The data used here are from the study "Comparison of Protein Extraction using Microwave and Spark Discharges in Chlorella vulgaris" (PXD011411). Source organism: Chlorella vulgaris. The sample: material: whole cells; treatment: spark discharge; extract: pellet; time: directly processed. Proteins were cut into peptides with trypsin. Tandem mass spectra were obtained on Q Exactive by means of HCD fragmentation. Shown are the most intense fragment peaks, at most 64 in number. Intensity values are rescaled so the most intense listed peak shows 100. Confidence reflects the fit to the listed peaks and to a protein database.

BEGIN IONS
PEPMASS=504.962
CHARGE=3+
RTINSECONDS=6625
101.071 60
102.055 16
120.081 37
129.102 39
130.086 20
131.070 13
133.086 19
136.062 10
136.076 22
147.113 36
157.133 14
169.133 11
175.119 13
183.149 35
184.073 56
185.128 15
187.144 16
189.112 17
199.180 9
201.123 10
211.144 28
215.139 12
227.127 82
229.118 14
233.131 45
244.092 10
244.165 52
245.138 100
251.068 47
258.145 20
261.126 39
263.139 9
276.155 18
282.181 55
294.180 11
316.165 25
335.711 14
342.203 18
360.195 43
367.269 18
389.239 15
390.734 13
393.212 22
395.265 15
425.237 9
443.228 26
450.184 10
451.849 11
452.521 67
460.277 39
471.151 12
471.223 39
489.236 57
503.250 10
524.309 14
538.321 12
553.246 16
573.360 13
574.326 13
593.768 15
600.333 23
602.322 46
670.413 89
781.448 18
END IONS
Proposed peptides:
#1 M(ox)IVELIQPIAIEK [0.99]
PTMs: oxidation on M1
Formula: C69H121N15O20S
Monoisotopic mass: 1511.8633 Da
Explained intensity: 47%
Bonds covered: 10 of 12
Protein match: Elongation factor Tu, chloroplastic (tufA, P56292)
Species: Chlorella vulgaris
Order not fixed by the main ion series: M1-I2, I6-Q7
Peaks accounted for:
- 101.071: immonium Q
- 102.055: immonium E
- 129.102: y1-H2O
- 130.086: y1-NH3
- 147.113: y1
- 233.131: a2
- 258.145: y2-H2O
- 261.126: b2
- 276.155: y2
- 282.181: PIA internal
- 335.711: y6^2
- 342.203: IVE internal
- 360.195: b3
- 389.239: y3
- 390.734: y7-H2O^2
- 395.265: PIAI internal
- 425.237: b4-CH4SO
- 460.277: y4
- 471.223: b4-H2O
- 489.236: b4
- 524.309: PIAIE internal
- 538.321: b5-CH4SO
- 573.360: y5
- 574.326: a5
- 602.322: b5
- 670.413: y6
- 781.448: y7-NH3